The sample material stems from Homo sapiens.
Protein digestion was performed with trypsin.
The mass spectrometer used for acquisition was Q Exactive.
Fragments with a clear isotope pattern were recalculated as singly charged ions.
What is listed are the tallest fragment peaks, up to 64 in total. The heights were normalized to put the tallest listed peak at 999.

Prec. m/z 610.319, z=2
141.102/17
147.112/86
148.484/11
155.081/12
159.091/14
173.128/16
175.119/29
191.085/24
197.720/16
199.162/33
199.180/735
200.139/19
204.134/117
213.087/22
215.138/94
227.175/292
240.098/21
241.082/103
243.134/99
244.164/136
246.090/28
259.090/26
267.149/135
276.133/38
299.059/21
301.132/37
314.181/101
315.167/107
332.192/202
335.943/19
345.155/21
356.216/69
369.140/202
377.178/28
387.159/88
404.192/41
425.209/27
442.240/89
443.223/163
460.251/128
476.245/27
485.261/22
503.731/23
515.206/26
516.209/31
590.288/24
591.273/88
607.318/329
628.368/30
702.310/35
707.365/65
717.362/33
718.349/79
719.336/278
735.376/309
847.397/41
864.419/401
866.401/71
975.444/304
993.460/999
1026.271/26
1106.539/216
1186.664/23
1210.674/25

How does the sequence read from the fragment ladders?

Given a precursor m/z of 610.319 and a charge of 2+, the neutral mass equals 1218.623 Da.

y series (read from the C-terminus; start 19.018, water plus a proton):
y1 147.112: +128.094 = K
y2 204.134: +57.022 = G
y3 332.192: +128.058 = Q
y4 460.251: +128.059 = Q
y5 607.318: +147.067 = F
y6 735.376: +128.058 = Q
y7 864.419: +129.043 = E
y8 993.460: +129.041 = E
y9 1106.539: +113.079 = L/I
What is left from the last y ion to MH+: 113.09 = L/I

The b series is read from the N-terminus and starts from a proton (1.007):
b2 227.175: +226.168 = perhaps L/I + L/I
b3 356.216: +129.041 = E
b4 485.261: +129.045 = E

The matched peptide reads LLEEQFQQGK and has a calculated mass of 1218.624 Da. Caveat: nothing in these steps tells L from I.

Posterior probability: 99%
Explained peaks: 147.112 = y1, 204.134 = y2, 332.192 = y3, 460.251 = y4, 607.318 = y5, 735.376 = y6, 864.419 = y7, 993.460 = y8, 1106.539 = y9, 227.175 = b2, 356.216 = b3, 485.261 = b4, 314.181 = y3-H2O, 315.167 = y3-NH3, 442.240 = y4-H2O, 443.223 = y4-NH3, 590.288 = y5-NH3, 718.349 = y6-NH3, 847.397 = y7-NH3, 975.444 = y8-H2O, 199.180 = a2, 215.138 = int. LE-CO, 241.082 = int. EE-H2O, 243.134 = int. LE, 259.090 = int. EE, 276.133 = int. QF, 404.192 = int. QFQ